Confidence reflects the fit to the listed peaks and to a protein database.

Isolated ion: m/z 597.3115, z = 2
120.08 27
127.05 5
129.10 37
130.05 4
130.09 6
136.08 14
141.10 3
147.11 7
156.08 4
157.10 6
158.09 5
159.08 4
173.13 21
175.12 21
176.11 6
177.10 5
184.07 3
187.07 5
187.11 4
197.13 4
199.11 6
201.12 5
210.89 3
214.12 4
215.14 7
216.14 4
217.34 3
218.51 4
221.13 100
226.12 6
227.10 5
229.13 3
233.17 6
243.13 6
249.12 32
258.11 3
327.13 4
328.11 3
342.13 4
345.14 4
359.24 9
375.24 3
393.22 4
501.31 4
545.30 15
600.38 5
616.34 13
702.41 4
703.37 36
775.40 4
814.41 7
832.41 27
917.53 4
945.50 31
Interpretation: TFLESAGEIAR
Probability: 99%
Modifications: none | Theoretical neutral mass: 1192.6088 Da | Intensity explained: 62% | Measured neutral mass: 1192.608 Da | Termini: one end was not made by the enzyme
Peak identities: y1 at 175.12, y3 at 359.24, y5 at 545.30, y6 at 616.34, y7 at 703.37, y8 at 832.41, y9 at 945.50, b2 at 249.12, y1-NH3 at 158.09, y2-NH3 at 229.13, y8-H2O at 814.41, a2 at 221.13, SA internal at 159.08, GE internal at 187.07, LE-CO internal at 215.14, LE internal at 243.13, AGE internal at 258.11, ESAG internal at 345.14, immonium F at 120.08

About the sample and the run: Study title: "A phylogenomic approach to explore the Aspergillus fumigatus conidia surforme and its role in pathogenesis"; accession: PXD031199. For digestion, trypsin was used. Source instrument: Q Exactive HF.